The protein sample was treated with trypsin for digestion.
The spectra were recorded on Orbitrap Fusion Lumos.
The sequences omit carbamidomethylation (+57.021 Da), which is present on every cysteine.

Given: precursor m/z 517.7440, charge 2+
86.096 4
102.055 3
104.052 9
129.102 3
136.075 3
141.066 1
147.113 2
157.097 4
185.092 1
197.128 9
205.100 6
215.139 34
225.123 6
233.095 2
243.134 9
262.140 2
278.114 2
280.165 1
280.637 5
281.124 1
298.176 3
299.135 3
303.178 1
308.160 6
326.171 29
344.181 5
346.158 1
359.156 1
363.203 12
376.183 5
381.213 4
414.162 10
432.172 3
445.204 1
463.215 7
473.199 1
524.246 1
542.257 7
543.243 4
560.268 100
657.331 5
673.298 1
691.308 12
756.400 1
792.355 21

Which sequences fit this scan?
ELTMPSNDK
Conf.: very high, 99%

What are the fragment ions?
86.096  imm. L/I
102.055  a(1)
104.052  imm. M
129.102  y(1)-H2O
147.113  y(1)
157.097  internal PS-CO
185.092  internal PS
205.100  internal TM-CO
215.139  a(2)
225.123  b(2)-H2O
233.095  internal TM
243.134  b(2)
262.140  y(2)
280.637  y(5)²⁺
281.124  internal PSN-H2O
299.135  internal PSN
326.171  b(3)-H2O
344.181  b(3)
346.158  y(6)²⁺
359.156  y(3)-NH3
376.183  y(3)
414.162  internal PSND
445.204  y(4)-H2O
463.215  y(4)
542.257  y(5)-H2O
543.243  y(5)-NH3
560.268  y(5)
673.298  y(6)-H2O
691.308  y(6)
792.355  y(7)

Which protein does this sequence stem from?
Biopolymer transporter ExbD (CTM50_06350, A0A2D3NBG0), residues 45 to 53 (other genes whose proteins hold it: 6).

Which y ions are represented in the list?
y1, y2, y3, y4, y5, y6 and y7.

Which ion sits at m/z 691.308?
Assignment for m/z 691.308: y(6), i.e. the last 6 residues (MPSNDK), charge 1+.

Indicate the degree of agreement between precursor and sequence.
Theoretical m/z = 517.7448, thus error = -1.5 ppm.